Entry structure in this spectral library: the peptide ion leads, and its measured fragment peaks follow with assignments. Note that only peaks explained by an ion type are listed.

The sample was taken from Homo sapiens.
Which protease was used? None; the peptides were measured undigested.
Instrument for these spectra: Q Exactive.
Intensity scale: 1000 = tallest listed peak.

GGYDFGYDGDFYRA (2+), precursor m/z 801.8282
mz[136.076]=1000 <imm. Y>;mz[843.363]=724 <y7>;mz[1063.448]=668 <y9>;mz[728.336]=636 <y6>
mz[120.081]=538 <imm. F>;mz[556.289]=362 <y4>;mz[1210.516]=330 <y10>;mz[1006.426]=317 <y8>
mz[279.097]=184 <int YD>;mz[393.140]=155 <b4>;mz[278.114]=114 <b3>;mz[320.124]=109 <int DFG>
mz[205.097]=101 <int FG>;mz[263.103]=98 <int DF>;mz[1325.549]=83 <y11>;mz[826.333]=68 <y7-NH3>
Estimated confidence: 0.99

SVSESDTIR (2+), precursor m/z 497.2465
mz[159.113]=1000 <a2>;mz[807.386]=988 <y7>;mz[591.311]=285 <y5>;mz[187.108]=168 <b2>
mz[389.250]=158 <y3>;mz[720.351]=107 <y6>;mz[175.120]=82 <y1>;mz[789.374]=59 <y7-H2O>
mz[217.082]=59 <int SE>;mz[86.097]=57 <imm. L/I>;mz[189.087]=56 <int SE-CO>;mz[504.280]=50 <y4>
mz[790.363]=36 <y7-NH3>;mz[102.056]=31 <imm. E>;mz[274.141]=28 <b3>;mz[702.348]=24 <y6-H2O>
mz[304.115]=23 <int SES>;mz[256.129]=21 <b3-H2O>;mz[84.045]=16 <imm. E-H2O>;mz[199.072]=16 <int SE-H2O>
Estimated confidence: 0.99

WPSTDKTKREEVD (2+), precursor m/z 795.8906
mz[1404.703]=1000 <y12>;mz[1307.650]=561 <y11>;mz[1004.540]=242 <y8>;mz[1220.612]=208 <y10>
mz[1289.640]=199 <y11-H2O>;mz[159.092]=195 <imm. W>;mz[876.443]=195 <y7>;mz[1386.697]=161 <y12-H2O>
mz[1119.567]=107 <y9>;mz[1341.645]=101 <b11-NH3>;mz[786.892]=84 <prec-H2O++>;mz[1358.676]=81 <b11>
mz[775.396]=80 <y6>;mz[1440.712]=77 <b12-NH3>;mz[647.297]=71 <y5>;mz[729.377]=62 <b12++>
mz[256.144]=61 <a2>
Estimated confidence: 0.99